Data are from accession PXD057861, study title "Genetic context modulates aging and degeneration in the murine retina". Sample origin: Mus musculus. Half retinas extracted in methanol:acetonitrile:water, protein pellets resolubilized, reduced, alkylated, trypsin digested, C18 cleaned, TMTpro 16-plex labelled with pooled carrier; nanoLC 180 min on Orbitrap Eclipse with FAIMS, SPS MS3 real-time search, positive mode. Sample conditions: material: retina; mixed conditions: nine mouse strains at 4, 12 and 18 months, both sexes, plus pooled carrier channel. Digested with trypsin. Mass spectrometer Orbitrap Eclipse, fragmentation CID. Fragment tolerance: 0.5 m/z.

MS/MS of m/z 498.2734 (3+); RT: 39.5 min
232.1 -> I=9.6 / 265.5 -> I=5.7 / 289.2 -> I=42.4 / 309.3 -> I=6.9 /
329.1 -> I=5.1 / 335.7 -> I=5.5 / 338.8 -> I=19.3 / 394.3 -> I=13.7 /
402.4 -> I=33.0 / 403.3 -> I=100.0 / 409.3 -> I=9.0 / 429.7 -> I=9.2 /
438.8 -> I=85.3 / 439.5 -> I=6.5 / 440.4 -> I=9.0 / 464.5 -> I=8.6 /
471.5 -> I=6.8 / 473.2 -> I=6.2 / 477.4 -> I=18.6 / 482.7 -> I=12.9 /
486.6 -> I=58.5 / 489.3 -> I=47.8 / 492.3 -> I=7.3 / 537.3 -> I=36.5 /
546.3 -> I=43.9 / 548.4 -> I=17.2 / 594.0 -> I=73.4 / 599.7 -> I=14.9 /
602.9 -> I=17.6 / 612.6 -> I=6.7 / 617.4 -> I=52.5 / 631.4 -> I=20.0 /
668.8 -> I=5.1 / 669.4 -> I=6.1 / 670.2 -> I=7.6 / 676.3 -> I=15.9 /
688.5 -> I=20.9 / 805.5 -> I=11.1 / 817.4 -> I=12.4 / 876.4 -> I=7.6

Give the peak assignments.
232.1 → y2
289.2 → y3
402.4 → y4
489.3 → y5
617.4 → y6
309.3 → y6(2+)
688.5 → y7
817.4 → y8
409.3 → y8(2+)
473.2 → y9(2+)
477.4 → b2
548.4 → b3
676.3 → b4
338.8 → b4(2+)
805.5 → b5
403.3 → b5(2+)
876.4 → b6
438.8 → b6(2+)
546.3 → b8(2+)
602.9 → b9(2+)
631.4 → b10(2+)
335.7 → y7-18(2+)
537.3 → b8-18(2+)
594.0 → b9-18(2+)
492.3 → precursor-18(3+)

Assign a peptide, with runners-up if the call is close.
- [TMTpro]-ATAQEAQSLGGR (99%)

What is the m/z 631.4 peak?
At m/z 631.4: b10(2+), corresponding to the first 10 residues (ATAQEAQSLG), charge 2+.

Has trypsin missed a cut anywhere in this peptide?
No missed sites.

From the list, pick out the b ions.
b2, b3, b4, b5, b6, b8, b9 and b10.